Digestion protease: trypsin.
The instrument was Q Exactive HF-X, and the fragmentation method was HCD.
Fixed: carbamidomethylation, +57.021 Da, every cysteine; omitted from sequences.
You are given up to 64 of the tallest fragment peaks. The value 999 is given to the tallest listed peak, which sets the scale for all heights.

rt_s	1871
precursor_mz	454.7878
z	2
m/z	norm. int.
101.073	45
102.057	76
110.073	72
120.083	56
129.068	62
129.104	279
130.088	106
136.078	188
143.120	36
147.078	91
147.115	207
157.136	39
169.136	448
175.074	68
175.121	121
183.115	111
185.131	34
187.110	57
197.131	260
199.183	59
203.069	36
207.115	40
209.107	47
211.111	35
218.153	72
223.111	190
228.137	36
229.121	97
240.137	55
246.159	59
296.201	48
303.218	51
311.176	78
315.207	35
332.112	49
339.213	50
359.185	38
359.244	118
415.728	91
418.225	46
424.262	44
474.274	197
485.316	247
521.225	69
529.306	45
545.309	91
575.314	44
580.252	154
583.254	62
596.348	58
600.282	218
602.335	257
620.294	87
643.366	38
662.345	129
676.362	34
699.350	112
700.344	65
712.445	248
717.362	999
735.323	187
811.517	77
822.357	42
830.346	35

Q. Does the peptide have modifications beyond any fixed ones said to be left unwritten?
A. Modifications to report: none.

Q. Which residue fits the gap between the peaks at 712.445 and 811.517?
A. The gap equals 99.072 and corresponds to valine (V), which has a residue mass of 99.068.

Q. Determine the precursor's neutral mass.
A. 907.561 Da, which is the difference m/z − 1.00728 multiplied by 2.

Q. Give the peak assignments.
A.
y1	147.12
y5	485.32
y7	712.45
y8	811.52
b2	197.13
b3	296.20
b4	424.26
y1-H2O	129.10
y1-NH3	130.09
y6-NH3	596.35
a2	169.14
internal PAA	240.14
imm. Q	101.07

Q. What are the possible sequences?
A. PVVQPAAVK
Estimated confidence: secure, 98%

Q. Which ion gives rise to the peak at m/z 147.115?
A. The signal at m/z 147.115 corresponds to y1, namely the last residue (K), charge 1+.

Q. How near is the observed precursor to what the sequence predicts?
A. Error +13.1 ppm vs. calculated m/z 454.7818.

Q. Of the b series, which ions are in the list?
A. b2, b3 and b4.